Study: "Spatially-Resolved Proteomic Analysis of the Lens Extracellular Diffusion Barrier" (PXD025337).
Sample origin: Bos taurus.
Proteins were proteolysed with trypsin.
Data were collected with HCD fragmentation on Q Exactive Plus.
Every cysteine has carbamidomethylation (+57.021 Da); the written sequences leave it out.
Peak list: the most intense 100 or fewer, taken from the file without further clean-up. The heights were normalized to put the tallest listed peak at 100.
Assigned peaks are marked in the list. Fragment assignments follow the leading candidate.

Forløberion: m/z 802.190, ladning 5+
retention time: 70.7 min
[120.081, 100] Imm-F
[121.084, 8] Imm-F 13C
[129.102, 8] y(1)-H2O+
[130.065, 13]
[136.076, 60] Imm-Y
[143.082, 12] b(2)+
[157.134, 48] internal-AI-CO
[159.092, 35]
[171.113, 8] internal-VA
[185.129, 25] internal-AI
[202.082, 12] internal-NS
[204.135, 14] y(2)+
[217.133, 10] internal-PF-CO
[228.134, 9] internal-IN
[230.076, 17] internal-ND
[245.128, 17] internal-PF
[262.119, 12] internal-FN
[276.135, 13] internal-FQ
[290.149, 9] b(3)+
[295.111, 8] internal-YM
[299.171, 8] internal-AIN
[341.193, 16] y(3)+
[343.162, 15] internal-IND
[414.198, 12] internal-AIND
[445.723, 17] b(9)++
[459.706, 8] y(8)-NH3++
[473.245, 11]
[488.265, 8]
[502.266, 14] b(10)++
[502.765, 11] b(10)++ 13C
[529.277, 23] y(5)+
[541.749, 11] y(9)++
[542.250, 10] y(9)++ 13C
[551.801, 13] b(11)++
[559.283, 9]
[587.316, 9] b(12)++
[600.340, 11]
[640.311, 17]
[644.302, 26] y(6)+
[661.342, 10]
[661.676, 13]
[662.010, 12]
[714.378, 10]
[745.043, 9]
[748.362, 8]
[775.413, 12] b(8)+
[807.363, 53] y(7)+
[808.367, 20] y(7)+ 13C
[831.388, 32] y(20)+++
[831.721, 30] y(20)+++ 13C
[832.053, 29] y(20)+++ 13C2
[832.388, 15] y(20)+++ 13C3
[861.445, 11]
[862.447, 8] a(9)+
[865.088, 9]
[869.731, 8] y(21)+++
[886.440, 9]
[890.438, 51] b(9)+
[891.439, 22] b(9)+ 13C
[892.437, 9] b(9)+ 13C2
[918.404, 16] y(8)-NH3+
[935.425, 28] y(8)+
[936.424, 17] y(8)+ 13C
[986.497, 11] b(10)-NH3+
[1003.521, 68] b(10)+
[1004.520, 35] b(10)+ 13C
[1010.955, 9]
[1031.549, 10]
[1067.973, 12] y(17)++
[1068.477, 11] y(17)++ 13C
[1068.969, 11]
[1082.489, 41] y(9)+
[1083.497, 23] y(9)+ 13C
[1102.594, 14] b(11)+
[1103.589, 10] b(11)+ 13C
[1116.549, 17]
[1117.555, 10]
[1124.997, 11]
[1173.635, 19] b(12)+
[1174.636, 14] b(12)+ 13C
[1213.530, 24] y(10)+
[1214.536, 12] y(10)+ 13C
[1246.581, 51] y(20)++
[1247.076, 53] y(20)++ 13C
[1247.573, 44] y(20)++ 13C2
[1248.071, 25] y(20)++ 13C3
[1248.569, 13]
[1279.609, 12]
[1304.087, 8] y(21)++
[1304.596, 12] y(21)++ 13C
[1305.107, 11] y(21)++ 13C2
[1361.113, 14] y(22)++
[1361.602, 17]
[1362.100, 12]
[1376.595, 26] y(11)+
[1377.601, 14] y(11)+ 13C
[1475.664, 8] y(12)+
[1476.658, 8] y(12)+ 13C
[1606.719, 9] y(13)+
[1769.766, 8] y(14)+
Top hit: AAFNSGKVDIVAINDPFIDLHYMVYMFQYDSTHGK
Probability correct: 99%
Chemical formula: C184H268N44O53S2
Monoisotopic mass: 4005.9070 Da
Matched intensity: 83%
Cleavages seen: 23 of 34
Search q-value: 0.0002
Order not fixed by the main ion series: N4-V8, P16-I18, D19-H21, S31-T32, G34-K35